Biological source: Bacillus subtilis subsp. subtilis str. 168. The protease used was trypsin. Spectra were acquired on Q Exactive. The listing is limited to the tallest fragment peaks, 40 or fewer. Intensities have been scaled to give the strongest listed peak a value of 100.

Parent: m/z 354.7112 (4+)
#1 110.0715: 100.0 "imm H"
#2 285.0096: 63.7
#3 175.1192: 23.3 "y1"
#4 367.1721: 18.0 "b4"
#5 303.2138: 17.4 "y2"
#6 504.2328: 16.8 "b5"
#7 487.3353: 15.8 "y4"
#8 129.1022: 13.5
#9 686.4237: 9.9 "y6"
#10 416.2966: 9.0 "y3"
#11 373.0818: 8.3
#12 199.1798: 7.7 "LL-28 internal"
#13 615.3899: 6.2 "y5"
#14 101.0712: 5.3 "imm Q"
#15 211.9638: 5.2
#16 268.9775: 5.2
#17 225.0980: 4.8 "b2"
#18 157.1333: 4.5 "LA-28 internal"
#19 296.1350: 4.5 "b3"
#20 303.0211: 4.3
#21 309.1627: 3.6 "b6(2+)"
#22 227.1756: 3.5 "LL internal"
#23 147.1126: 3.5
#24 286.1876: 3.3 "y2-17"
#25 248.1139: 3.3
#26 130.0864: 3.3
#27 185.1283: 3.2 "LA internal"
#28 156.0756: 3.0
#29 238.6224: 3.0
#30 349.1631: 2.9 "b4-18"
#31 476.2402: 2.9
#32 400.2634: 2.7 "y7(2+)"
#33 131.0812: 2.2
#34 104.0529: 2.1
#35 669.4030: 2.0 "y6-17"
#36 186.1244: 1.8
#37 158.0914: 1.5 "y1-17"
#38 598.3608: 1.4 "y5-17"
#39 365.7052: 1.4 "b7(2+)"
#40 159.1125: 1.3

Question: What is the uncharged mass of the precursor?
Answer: 1414.816 Da = 4 × (m/z − 1.00728).

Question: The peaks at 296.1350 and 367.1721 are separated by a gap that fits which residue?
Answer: gap=71.0371; residue=alanine (A); residue mass=71.0371

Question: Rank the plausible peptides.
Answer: HSAAHLLAQAIKR
Confidence: 99%

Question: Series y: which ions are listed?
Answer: y1, y2, y3, y4, y5, y6 and y7.

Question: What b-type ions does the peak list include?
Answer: b2, b3, b4, b5, b6 and b7.